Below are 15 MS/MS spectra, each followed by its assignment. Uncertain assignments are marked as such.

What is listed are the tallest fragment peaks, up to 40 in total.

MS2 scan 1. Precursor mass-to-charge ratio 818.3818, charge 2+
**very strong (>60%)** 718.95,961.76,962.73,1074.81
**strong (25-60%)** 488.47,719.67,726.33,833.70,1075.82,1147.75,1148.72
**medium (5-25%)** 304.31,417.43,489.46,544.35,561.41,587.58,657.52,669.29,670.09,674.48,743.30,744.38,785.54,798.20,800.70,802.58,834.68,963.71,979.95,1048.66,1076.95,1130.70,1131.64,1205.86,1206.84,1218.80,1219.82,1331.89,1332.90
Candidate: ANDEMIQDMVALER with an M+1 precursor, 99%
PTMs: none; Monoisotopic mass: 1633.7440 Da; Share of listed intensity explained: 74%; Bonds covered: 8 of 13; Observed mass: 1634.749 Da (M+1 peak)
Peak identities:
m/z 961.76: y8
m/z 1074.81: y9
m/z 962.73: y8 isotope
m/z 488.47: y4
m/z 1075.82: y9 isotope
m/z 833.70: y7
m/z 1147.75: b10
m/z 1148.72: b10 isotope
m/z 1205.86: y10
m/z 587.58: y5
m/z 834.68: y7 isotope
m/z 1206.84: y10 isotope
m/z 657.52: b6-NH3
m/z 674.48: b6
m/z 417.43: y3 or y7++
m/z 489.46: y4 isotope
m/z 1130.70: b10-NH3
m/z 802.58: b7
m/z 1331.89: b12
m/z 1218.80: b11
m/z 1332.90: b12 isotope
m/z 1219.82: b11 isotope
m/z 561.41: b5
m/z 1048.66: b9
m/z 1131.64: b10-NH3 isotope
m/z 544.35: b5-NH3
m/z 785.54: b7-NH3
m/z 304.31: y2

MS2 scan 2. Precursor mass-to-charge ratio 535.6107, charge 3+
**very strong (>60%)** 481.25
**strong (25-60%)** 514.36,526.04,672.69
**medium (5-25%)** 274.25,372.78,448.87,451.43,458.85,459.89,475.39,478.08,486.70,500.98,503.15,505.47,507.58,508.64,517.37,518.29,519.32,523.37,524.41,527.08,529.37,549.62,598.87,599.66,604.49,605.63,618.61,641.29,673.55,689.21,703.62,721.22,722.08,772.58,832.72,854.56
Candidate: YPM[+15.9949]VAGHEVVGTVTK with an M+1 precursor, 99%
PTMs: oxidation on M3; Monoisotopic mass: 1602.8076 Da; Share of listed intensity explained: 51%; Bonds covered: 8 of 14; Observed mass: 1603.810 Da (M+1 peak)
Peak identities:
m/z 481.25: y14+++
m/z 672.69: y13++
m/z 451.43: b8++
m/z 721.22: y14++
m/z 500.98: b9++
m/z 604.49: y6
m/z 703.62: y7
m/z 505.47: y5
m/z 529.37: precursor-H2O+++
m/z 448.87: y13+++
m/z 598.87: y12++
m/z 832.72: y8
m/z 507.58: b4
m/z 549.62: y11++
m/z 605.63: y6 isotope
m/z 772.58: b7

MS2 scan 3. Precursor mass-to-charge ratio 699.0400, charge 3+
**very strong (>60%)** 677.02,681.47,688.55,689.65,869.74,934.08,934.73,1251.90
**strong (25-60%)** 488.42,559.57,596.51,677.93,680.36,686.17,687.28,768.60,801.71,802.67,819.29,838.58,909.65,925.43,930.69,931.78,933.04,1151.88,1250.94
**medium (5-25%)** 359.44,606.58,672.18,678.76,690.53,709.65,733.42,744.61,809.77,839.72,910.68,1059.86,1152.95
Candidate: DIETTALGAAYAAGLAVGLW[+3.9949]K, 35%
Observed mass: 2094.098 Da
Peak identities:
m/z 934.08: y19++
m/z 869.74: y18++
m/z 768.60: y16++
m/z 819.29: y17++
m/z 606.58: y5
m/z 709.65: b15++

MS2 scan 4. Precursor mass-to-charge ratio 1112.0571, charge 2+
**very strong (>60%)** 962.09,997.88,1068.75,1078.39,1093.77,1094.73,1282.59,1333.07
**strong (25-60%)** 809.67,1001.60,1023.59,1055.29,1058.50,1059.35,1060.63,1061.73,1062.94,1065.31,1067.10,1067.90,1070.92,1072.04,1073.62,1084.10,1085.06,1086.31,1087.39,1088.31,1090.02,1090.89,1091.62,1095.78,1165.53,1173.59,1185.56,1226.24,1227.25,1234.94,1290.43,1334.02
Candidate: LYFEARPLEDGLAEAIDDGK with an M+1 precursor, 40%
Observed mass: 2222.100 Da (M+1 peak)
Peak identities: no assignments

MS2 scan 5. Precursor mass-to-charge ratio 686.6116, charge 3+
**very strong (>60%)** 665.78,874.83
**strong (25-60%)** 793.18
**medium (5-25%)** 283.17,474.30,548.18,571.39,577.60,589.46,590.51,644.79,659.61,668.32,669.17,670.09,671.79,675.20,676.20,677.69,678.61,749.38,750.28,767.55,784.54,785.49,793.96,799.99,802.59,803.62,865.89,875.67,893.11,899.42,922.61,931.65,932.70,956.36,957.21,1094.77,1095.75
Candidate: M[+15.9949]YYSNTEGGAW[+31.9898]STHYDK, 35%
Observed mass: 2056.813 Da
Peak identities:
m/z 874.83: y15++
m/z 793.18: y14++
m/z 956.36: b16++ or y16++
m/z 675.20: b5
m/z 577.60: y10++ or y15-H2O+++
m/z 474.30: b3
m/z 750.28: y6
m/z 283.17: a2
m/z 676.20: b5 isotope

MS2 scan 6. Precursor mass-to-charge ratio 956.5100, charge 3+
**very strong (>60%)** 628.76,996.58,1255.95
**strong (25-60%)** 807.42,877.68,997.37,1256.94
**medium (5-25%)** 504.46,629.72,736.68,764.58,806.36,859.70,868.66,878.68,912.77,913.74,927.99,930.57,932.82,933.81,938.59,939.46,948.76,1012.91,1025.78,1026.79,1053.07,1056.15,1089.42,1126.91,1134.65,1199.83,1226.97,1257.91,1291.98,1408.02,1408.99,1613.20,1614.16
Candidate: ATDVDVYIPVAIAVNAPPLPGANAEVYK, 60%
Observed mass: 2866.508 Da
Peak identities:
m/z 628.76: y12++
m/z 1255.95: y12
m/z 1256.94: y12 isotope
m/z 877.68: b8
m/z 807.42: b16++
m/z 878.68: b8 isotope
m/z 1613.20: b16
m/z 1614.16: b16 isotope
m/z 806.36: y16++
m/z 1126.91: b11-H2O
m/z 1053.07: y21++
m/z 859.70: b8-H2O
m/z 948.76: y9
m/z 764.58: b7

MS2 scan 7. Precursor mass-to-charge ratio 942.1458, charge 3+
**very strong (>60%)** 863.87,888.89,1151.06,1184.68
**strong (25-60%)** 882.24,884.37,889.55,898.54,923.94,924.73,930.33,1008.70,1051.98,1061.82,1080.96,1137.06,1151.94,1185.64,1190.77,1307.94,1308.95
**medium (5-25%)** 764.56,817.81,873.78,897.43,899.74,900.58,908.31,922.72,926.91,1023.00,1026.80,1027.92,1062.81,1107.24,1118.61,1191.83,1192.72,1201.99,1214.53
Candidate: VPDKLPPWLTEEDIEYYALQFEK with an M+1 precursor, 80%
Observed mass: 2823.416 Da (M+1 peak)
Peak identities:
m/z 889.55: y14++
m/z 1137.06: b19++
m/z 898.54: y7
m/z 882.24: b15++
m/z 1061.82: y8
m/z 1080.96: b18++
m/z 1190.77: y9
m/z 1191.83: y9 isotope
m/z 817.81: b14++
m/z 899.74: y7 isotope
m/z 1062.81: y8 isotope

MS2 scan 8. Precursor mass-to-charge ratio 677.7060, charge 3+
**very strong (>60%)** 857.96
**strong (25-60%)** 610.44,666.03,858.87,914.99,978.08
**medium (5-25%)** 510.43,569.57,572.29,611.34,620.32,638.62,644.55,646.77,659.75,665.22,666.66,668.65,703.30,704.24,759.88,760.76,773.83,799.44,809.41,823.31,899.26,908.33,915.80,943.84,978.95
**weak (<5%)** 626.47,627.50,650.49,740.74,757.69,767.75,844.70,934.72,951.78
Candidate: SDNPVILYEHVLLYNLK with an M+1 precursor, 35% or SDNPVILYEHVLLYN[+0.9840]LK, 25%
The extra dalton could be deamidation or an isotope peak.
Observed mass: 2030.096 Da (M+1 peak)
Peak identities for the first candidate:
m/z 857.96: y14++
m/z 914.99: y15++
m/z 610.44: y15+++
m/z 703.30: y11++
m/z 759.88: y12++
m/z 646.77: y10++
m/z 809.41: y13++
m/z 572.29: y14+++
m/z 650.49: y5

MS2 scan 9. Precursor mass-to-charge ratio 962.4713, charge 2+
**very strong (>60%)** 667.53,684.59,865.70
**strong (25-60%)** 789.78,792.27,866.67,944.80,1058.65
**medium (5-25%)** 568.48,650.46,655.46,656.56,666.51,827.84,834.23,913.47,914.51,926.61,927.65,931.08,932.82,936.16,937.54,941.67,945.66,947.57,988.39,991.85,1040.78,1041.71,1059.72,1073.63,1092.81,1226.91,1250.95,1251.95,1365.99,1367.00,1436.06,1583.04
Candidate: WATAQDGTQVPISMVYR with an M+1 precursor, 80%
Observed mass: 1922.928 Da (M+1 peak)
Peak identities:
m/z 865.70: y7
m/z 866.67: y7 isotope
m/z 1058.65: b10
m/z 1040.78: b10-H2O
m/z 1250.95: y11
m/z 1092.81: y9
m/z 1059.72: b10 isotope
m/z 1251.95: y11 isotope
m/z 941.67: b9-H2O
m/z 1367.00: y12 isotope
m/z 1365.99: y12
m/z 656.56: b6-NH3
m/z 655.46: y5 or b6-H2O
m/z 568.48: y4

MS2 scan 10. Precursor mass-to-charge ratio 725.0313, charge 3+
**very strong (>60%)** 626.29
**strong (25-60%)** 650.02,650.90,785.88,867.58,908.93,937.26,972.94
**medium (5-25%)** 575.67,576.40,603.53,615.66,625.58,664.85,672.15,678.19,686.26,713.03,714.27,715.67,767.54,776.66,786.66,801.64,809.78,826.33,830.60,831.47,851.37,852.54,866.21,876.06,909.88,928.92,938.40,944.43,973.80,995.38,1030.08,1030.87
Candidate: LDGADMLN[+0.9840]IGLATHYVPSER, 45% or LDGADMLNIGLATHYVPSER with an M+1 precursor, 15%
The extra dalton could be deamidation or an isotope peak.
Observed mass: 2172.072 Da
Peak identities for the first candidate:
m/z 908.93: y16++
m/z 972.94: y18++
m/z 785.88: y14++
m/z 851.37: y15++
m/z 1030.87: y19++
m/z 615.66: y11++
m/z 672.15: y12++
m/z 831.47: b8

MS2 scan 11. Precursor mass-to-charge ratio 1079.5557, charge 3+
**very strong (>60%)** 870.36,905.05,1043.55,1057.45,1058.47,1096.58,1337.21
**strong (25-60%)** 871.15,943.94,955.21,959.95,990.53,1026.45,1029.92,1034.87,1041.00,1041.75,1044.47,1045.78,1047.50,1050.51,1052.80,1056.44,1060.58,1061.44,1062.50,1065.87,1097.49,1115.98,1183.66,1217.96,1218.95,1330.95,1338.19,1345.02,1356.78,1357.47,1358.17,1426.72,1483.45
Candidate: none found
Observed mass: 3235.645 Da

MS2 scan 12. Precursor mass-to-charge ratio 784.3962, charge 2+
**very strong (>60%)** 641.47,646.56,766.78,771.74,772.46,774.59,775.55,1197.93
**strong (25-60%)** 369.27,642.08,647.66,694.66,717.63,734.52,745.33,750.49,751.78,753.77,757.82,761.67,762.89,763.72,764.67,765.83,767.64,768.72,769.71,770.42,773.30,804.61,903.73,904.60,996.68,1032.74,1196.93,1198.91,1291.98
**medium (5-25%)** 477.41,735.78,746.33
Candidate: YITSAEVSAPSLSDK, 90%
PTMs: none; Monoisotopic mass: 1566.7777 Da; Share of listed intensity explained: 29%; Bonds covered: 6 of 14; Observed mass: 1566.778 Da; Peptide ends: one end was not made by the enzyme
Peak identities:
m/z 775.55: precursor-H2O++
m/z 646.56: y6
m/z 764.67: b7
m/z 717.63: y7
m/z 804.61: y8
m/z 903.73: y9
m/z 647.66: y6 isotope
m/z 765.83: b7 isotope
m/z 1032.74: y10
m/z 1291.98: y13

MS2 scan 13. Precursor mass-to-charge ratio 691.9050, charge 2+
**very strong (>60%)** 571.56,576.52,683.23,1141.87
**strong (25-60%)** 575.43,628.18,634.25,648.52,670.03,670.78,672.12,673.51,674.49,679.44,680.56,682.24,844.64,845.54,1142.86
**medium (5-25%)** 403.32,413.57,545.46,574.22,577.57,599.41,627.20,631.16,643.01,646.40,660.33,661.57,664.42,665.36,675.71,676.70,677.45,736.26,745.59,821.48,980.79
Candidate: KLPSIVVQDAQGK, 98%
PTMs: none; Monoisotopic mass: 1381.7929 Da; Share of listed intensity explained: 33%; Bonds covered: 6 of 12; Observed mass: 1381.795 Da; Peptide ends: one end was not made by the enzyme
Peak identities:
m/z 1141.87: y11
m/z 683.23: precursor-H2O++
m/z 571.56: y11++
m/z 628.18: y12++
m/z 1142.86: y11 isotope
m/z 844.64: y8
m/z 745.59: y7
m/z 980.79: b9
m/z 403.32: y4
m/z 646.40: y6

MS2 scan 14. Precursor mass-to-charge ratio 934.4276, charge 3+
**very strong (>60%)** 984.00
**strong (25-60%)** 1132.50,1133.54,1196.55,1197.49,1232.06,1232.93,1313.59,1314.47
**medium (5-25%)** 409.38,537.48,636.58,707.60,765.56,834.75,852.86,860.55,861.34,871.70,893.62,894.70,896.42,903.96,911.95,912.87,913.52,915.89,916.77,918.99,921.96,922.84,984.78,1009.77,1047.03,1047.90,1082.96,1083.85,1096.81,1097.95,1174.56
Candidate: DGHVIGQPDTIFFEM[+15.9949]SDEEVQAYR with an M+2 precursor, 65% or DGHVIGQ[+0.9840]PDTIFFEM[+15.9949]SDEEVQAYR with an M+1 precursor, 25%
The extra dalton could be deamidation or an isotope peak.
Observed mass: 2800.261 Da (M+2 peak)
Peak identities for the first candidate:
m/z 1133.54: b11
m/z 1082.96: b19++
m/z 1096.81: y9
m/z 537.48: y4
m/z 852.86: b15++
m/z 894.70: y7
m/z 707.60: b7
m/z 1097.95: y9 isotope
m/z 409.38: y3 or b4
m/z 1009.77: y8
m/z 636.58: y5
m/z 1047.03: y17++
m/z 765.56: y6

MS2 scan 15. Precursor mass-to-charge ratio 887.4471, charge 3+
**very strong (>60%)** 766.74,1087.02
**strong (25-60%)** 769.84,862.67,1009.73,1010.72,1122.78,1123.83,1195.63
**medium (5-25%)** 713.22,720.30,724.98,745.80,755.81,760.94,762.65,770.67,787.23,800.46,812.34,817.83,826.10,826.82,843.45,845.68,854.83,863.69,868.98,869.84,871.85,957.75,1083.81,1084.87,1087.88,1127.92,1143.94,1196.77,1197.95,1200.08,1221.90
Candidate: FEIDTHNIIINQVLFPEEASDSK with an M+1 precursor, 70% or FEIDTHNIIIN[+0.9840]QVLFPEEASDSK, 10% or FEIDTHN[+0.9840]IIINQVLFPEEASDSK, 5%
The extra dalton could be deamidation or an isotope peak.
Observed mass: 2659.319 Da (M+1 peak)
Peak identities for the first candidate:
m/z 862.67: y8
m/z 769.84: b13++
m/z 1009.73: y9
m/z 1122.78: y10
m/z 1123.83: y10 isotope
m/z 1010.72: y9 isotope
m/z 863.69: y8 isotope
m/z 720.30: b12++
m/z 826.10: b14++
m/z 1083.81: b9
m/z 1221.90: y11
m/z 1084.87: b9 isotope

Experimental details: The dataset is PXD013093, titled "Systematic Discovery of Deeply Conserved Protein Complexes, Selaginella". The sample analysed here came from Selaginella moellendorffii. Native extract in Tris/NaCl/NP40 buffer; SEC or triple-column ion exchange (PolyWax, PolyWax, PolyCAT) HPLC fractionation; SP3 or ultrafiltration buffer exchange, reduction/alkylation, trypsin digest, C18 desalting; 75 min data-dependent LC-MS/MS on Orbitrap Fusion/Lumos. Proteins were cut into peptides with trypsin. Data acquired on Orbitrap Fusion Lumos. Fragment m/z values are accurate only to about 0.5.